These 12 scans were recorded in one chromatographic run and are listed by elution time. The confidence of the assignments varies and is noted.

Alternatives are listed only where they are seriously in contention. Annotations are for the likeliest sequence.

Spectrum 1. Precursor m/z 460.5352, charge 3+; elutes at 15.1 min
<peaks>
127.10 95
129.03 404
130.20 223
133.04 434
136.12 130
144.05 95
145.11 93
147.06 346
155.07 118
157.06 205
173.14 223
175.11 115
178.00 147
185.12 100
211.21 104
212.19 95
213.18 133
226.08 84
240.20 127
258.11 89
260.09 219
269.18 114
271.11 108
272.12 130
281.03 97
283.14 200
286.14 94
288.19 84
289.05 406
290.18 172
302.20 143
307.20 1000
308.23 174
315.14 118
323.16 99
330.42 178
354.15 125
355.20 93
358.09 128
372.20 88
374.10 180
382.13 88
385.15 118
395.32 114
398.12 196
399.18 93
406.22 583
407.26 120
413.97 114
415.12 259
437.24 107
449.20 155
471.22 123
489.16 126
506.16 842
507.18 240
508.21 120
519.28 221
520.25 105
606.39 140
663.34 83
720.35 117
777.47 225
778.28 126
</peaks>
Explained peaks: none made
Candidate: unassigned

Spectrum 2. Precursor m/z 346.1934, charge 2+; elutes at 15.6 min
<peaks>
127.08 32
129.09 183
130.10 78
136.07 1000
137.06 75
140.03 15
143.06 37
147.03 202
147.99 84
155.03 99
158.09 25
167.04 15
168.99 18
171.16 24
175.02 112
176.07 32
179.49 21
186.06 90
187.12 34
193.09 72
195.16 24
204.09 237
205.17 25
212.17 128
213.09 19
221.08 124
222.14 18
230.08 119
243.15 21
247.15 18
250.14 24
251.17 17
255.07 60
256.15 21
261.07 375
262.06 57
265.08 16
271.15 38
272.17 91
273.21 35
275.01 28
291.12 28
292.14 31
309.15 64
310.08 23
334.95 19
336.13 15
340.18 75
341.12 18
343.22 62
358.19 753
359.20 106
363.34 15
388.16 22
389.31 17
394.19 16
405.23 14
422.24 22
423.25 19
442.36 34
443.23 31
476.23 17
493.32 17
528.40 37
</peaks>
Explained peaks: {"147.03": "y1", "204.09": "y2", "261.07": "y3", "358.19": "y4", "221.08": "b2", "129.09": "y1-H2O", "186.06": "y2-H2O", "243.15": "y3-H2O", "193.09": "a2", "359.20": "y4 M+1"}
Candidate: YGIPGGK (confidence 85%)
Modified residues: none | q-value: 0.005 | Stretches of unproven order: Y1-G2

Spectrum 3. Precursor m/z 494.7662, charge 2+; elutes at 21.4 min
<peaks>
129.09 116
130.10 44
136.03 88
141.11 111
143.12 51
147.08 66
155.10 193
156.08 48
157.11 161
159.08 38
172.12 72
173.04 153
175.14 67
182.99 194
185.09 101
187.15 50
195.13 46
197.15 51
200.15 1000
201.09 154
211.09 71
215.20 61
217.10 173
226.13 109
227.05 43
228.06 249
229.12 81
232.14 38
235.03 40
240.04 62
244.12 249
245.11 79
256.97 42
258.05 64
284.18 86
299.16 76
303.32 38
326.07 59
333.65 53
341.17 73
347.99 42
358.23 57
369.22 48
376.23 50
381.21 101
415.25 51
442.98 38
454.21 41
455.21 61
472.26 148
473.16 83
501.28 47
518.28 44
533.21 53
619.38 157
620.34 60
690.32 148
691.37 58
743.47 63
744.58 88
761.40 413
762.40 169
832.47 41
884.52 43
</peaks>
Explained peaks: {"147.08": "y1", "244.12": "y2", "358.23": "y3", "415.25": "y4", "472.26": "y5", "619.38": "y6", "690.32": "y7", "761.40": "y8", "381.21": "y8++", "228.06": "b2", "299.16": "b3", "129.09": "y1-H2O", "226.13": "y2-H2O", "341.17": "y3-NH3", "454.21": "y5-H2O", "455.21": "y5-NH3", "211.09": "b2-NH3", "200.15": "a2", "620.34": "y6 M+1", "691.37": "y7 M+1", "762.40": "y8 M+1"}
Candidate: NIAAFGGNPK (confidence 99%)
Modified residues: none | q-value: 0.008 | Stretches of unproven order: N1-I2

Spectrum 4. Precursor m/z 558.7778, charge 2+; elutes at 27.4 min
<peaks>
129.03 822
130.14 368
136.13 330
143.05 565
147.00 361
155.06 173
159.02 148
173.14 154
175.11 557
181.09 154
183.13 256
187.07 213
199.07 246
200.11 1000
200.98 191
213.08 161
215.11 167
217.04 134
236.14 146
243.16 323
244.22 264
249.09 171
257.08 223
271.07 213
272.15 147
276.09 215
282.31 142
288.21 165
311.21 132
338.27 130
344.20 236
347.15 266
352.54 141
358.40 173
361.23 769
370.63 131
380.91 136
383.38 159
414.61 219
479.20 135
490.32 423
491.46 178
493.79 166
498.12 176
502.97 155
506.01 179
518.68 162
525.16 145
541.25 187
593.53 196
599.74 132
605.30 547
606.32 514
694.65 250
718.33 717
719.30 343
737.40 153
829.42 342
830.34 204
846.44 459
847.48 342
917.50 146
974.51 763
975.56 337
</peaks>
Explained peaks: {"147.00": "y1", "605.30": "y5", "846.44": "y8", "917.50": "y9", "200.11": "b2", "271.07": "b3", "358.40": "b4", "129.03": "y1-H2O", "276.09": "y2-H2O", "183.13": "b2-NH3", "718.33": "b8-H2O", "243.16": "a3", "719.30": "b8-H2O M+1"}
Candidate: QAASPGHSSFK (confidence 70%)

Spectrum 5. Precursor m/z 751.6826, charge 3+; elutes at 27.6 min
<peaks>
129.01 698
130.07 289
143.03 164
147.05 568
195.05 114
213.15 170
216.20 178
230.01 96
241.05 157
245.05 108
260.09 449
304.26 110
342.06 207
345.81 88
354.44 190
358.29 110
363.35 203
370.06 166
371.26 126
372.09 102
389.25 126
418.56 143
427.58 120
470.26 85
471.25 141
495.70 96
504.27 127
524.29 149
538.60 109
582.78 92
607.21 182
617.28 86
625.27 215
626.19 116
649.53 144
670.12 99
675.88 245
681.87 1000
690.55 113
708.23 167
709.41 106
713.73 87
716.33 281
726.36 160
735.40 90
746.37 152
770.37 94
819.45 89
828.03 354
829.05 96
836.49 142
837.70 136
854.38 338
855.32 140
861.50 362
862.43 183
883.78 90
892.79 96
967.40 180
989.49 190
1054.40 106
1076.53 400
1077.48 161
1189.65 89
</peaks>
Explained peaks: none made
Candidate: no reliable match

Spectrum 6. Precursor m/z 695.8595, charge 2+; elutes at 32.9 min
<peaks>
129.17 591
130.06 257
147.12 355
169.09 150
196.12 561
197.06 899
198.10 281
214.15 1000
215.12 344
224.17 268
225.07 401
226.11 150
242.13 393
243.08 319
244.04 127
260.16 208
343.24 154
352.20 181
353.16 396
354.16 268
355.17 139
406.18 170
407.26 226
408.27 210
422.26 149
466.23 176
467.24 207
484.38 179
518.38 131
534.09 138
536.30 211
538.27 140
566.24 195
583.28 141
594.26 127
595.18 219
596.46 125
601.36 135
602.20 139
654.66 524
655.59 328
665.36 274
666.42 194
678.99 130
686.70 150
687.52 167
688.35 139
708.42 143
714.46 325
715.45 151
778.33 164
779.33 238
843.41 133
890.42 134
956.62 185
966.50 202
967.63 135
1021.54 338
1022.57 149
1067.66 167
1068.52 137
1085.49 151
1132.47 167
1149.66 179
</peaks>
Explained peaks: none made
Candidate: not identified

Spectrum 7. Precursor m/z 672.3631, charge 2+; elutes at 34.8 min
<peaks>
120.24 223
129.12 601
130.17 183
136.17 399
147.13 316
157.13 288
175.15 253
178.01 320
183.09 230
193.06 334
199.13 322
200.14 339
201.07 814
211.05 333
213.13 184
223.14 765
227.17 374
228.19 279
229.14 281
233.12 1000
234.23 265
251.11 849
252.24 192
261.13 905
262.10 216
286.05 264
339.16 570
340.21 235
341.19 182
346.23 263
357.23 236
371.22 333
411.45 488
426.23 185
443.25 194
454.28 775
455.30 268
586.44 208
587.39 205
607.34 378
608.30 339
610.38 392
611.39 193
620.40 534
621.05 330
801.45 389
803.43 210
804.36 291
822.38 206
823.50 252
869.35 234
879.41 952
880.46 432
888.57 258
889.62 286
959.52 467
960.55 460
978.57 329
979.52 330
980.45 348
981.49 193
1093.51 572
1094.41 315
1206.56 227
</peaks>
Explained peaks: none made
Candidate: unknown

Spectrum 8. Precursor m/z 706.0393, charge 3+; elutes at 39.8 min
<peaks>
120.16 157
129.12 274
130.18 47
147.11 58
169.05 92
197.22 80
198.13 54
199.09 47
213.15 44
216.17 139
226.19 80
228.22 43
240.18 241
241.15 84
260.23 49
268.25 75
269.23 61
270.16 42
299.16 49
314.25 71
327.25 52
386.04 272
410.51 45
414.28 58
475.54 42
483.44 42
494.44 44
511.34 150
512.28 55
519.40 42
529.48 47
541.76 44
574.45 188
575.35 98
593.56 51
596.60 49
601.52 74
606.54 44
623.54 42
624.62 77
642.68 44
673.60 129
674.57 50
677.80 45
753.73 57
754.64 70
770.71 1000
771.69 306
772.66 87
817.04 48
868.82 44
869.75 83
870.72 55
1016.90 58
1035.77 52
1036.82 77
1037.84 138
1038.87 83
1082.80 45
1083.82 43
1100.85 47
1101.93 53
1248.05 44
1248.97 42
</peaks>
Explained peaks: none made
Candidate: not identified

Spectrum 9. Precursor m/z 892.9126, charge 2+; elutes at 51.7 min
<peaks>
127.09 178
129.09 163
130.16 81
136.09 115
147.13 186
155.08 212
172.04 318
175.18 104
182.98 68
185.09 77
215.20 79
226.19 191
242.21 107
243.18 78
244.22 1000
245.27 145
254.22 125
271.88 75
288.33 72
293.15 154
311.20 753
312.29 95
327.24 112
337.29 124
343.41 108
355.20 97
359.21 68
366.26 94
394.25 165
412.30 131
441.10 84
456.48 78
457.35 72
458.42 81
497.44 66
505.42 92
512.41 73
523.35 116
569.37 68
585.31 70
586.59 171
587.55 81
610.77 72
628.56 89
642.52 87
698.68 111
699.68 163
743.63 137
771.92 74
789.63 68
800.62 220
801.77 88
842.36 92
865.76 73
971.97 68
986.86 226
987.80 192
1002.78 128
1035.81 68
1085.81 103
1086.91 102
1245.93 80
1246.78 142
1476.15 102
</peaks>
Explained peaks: none made
Candidate: unassigned

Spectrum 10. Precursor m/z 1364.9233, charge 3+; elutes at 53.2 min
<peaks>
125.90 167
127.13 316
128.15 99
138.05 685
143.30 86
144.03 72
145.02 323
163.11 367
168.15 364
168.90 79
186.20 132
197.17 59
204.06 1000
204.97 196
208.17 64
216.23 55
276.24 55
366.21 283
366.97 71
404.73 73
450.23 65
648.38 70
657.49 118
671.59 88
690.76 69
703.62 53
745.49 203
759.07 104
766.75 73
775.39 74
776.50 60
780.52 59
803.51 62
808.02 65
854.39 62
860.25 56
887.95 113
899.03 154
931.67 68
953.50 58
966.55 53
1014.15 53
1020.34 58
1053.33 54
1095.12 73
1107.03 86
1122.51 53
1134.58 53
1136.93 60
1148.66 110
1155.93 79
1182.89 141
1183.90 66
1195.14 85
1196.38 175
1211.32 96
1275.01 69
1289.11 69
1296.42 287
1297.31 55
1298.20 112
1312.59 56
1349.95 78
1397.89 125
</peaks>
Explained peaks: none made
Candidate: unknown

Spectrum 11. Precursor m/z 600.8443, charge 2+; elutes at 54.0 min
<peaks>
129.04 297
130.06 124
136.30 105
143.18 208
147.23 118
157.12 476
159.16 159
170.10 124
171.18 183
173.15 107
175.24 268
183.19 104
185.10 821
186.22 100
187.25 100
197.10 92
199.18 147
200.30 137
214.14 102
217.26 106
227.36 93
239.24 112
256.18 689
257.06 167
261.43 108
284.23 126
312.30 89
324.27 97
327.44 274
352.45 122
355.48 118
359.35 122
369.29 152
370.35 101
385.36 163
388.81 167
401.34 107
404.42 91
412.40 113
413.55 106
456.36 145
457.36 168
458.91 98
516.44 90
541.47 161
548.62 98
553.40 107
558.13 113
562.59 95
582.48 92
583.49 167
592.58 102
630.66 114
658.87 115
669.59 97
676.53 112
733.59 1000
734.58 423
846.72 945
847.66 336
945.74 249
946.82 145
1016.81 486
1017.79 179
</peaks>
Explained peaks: {"175.24": "y1", "516.44": "y4", "676.53": "y5", "733.59": "y6", "846.72": "y7", "945.74": "y8", "1016.81": "y9", "185.10": "b2", "256.18": "b3", "355.48": "b4", "327.44": "a4", "157.12": "a2 or y1-H2O", "734.58": "y6 M+1", "847.66": "y7 M+1", "946.82": "y8 M+1", "1017.79": "y9 M+1"}
Candidate: ALAVLGC[Carbamidomethyl]EVLR (confidence 95%)
Modified residues: carbamidomethylation on C7 | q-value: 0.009 | Stretches of unproven order: A1-L2, E8-L10

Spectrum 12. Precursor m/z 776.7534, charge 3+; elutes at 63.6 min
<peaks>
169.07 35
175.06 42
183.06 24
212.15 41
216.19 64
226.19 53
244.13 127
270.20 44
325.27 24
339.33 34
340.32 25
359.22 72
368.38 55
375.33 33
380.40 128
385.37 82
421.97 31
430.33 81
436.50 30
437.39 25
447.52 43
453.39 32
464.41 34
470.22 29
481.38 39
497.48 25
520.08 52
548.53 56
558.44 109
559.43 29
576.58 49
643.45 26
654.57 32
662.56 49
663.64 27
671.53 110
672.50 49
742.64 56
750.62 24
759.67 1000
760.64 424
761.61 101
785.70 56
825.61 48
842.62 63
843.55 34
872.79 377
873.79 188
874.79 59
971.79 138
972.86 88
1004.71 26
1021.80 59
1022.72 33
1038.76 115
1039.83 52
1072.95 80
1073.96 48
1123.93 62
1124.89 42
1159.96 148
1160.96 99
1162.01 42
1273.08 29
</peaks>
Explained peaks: none made
Candidate: unknown

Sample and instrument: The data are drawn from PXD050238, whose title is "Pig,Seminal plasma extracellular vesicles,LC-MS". The sample was prepared from Sus scrofa domesticus. Extracellular vesicles isolated from seminal plasma by differential ultracentrifugation and 0.22 µm filtration; lysed in 8 M urea, reduced, alkylated, trypsin-digested by FASP; C18 nano-LC with 12-step separation on Orbitrap Fusion, data-dependent MS/MS. Experimental condition: strain: Yorkshire; material: seminal plasma extracellular vesicles; extract: ultracentrifugation-isolated vesicles, urea lysis, FASP trypsin digest. Proteolysis: trypsin. The instrument in this experiment was Orbitrap Fusion; ions were fragmented by HCD. The fragment scans are low resolution (about ±0.5 m/z).